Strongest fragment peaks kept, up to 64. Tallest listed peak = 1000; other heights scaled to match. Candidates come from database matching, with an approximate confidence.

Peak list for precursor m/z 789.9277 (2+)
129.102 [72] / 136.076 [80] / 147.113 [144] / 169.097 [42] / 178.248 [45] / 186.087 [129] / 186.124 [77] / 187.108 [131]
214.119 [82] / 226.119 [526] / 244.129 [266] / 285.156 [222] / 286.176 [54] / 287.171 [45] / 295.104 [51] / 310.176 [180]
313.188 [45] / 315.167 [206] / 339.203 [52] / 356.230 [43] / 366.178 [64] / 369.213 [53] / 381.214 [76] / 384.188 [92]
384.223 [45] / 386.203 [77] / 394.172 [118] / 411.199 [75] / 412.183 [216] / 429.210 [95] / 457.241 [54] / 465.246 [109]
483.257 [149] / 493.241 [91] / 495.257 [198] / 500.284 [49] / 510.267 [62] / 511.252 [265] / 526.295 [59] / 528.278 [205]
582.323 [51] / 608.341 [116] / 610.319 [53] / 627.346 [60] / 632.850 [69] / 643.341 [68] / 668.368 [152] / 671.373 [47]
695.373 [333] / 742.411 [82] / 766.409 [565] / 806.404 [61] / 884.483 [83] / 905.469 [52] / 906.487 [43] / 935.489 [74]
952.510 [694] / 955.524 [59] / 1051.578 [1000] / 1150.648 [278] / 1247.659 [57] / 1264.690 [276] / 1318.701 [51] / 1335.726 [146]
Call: GSVANVVK[+58.0055]ASLNAYK (confidence 75%); something unlisted (confidence 25%)
Assigned peaks:
1051.578 y(9)+
952.510 y(8)+
766.409 y(7)+
226.119 b(3)-H2O+
695.373 y(6)+
1150.648 y(10)+
1264.690 y(11)+
244.129 b(3)+
511.252 b(6)-NH3+
285.156 VAN internal
412.183 b(5)-NH3+
315.167 b(4)+
528.278 b(6)+
495.257 y(4)+
310.176 y(2)+
668.368 y(12)++
1335.726 y(12)+
147.113 y(1)+
187.108 SV internal
186.087 AN internal
608.341 y(5)+
429.210 b(5)+
884.483 b(9)+
214.119 NV internal
136.076 Imm-Y
186.124 NV-CO internal
386.203 ASLN internal
381.214 y(3)+
411.199 b(5)-H2O+
935.489 y(8)-NH3+
129.102 y(1)-H2O+
632.850 y(11)++
510.267 b(6)-H2O+
627.346 b(7)+
526.295 y(9)++
1247.659 y(11)-NH3+
286.176 VK[+58.0055] internal
610.319 b(7)-NH3+
1318.701 y(12)-NH3+
500.284 a(6)+
384.223 VANV internal
313.188 NVV internal
287.171 a(4)+
169.097 SV-H2O internal

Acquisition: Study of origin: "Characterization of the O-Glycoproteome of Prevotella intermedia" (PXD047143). In terms of species, the sample is from Prevotella intermedia ATCC 25611 = DSM 20706. Sample details: strain: ATCC 25611. The peptides result from digestion with trypsin. Mass spectrometer: Orbitrap Fusion Lumos.